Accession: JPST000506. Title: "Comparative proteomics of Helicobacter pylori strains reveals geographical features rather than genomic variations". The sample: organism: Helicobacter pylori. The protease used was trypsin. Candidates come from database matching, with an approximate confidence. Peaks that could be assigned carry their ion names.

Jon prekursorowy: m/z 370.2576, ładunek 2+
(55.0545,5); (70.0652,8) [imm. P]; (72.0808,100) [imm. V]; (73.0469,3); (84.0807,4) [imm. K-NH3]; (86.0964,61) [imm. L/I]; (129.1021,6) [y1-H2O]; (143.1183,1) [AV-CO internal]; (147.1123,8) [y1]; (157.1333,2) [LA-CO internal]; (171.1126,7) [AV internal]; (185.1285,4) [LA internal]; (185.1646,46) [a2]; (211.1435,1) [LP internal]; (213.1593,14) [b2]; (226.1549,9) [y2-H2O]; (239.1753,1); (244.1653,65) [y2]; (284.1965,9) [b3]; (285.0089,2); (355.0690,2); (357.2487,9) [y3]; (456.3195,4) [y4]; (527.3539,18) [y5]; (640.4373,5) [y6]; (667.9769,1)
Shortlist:
#1 VLAVLPK | very high
Modifications: none
Formula: C36H66N8O8
Precursor mass error: +0.4 ppm
Cleavages seen: 6 of 6
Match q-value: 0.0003
From protein: Large ribosomal subunit protein uL24 (rplX, P56049)
Order not fixed by the main ion series: none